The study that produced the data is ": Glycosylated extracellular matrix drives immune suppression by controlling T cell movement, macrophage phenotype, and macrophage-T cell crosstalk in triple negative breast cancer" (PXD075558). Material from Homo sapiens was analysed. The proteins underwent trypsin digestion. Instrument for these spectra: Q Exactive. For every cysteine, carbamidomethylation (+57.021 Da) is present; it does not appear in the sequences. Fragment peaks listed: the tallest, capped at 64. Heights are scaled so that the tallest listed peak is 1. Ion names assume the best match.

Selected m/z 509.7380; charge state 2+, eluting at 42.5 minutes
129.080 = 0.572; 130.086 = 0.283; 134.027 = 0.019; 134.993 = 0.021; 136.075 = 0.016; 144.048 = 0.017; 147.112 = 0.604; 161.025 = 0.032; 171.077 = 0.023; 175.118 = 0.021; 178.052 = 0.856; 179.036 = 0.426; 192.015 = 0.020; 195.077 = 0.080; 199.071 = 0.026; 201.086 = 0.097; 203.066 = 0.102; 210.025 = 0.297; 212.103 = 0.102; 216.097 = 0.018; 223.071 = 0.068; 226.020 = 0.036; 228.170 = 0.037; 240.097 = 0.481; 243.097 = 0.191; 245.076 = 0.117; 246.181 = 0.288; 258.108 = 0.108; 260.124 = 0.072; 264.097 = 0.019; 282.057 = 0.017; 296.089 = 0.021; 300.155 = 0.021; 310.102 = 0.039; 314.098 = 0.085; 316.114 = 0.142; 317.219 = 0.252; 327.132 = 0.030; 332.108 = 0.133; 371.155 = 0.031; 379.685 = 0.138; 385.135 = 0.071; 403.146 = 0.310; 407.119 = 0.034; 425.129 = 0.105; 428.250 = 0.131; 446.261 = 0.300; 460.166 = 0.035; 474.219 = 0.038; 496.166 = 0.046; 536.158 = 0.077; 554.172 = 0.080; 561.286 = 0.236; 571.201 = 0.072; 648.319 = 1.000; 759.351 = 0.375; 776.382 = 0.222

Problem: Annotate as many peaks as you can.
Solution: [(147.112, "y1"), (246.181, "y2"), (317.219, "y3"), (446.261, "y4"), (561.286, "y5"), (648.319, "y6"), (776.382, "y7"), (243.097, "b2"), (371.155, "b3"), (130.086, "y1-NH3"), (228.170, "y2-H2O"), (428.250, "y4-H2O"), (759.351, "y7-NH3"), (379.685, "y7-H2O^2"), (201.086, "int EA"), (203.066, "int SD"), (216.097, "int QS"), (240.097, "int EQ-H2O"), (245.076, "int DE"), (258.108, "int EQ"), (300.155, "int EAV"), (314.098, "int SDE-H2O"), (316.114, "int DEA"), (332.108, "int SDE"), (403.146, "int SDEA"), (460.166, "int EQSD")]

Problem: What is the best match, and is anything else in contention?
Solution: {"[Acetyl]-AEQSDEAVK": "99%"}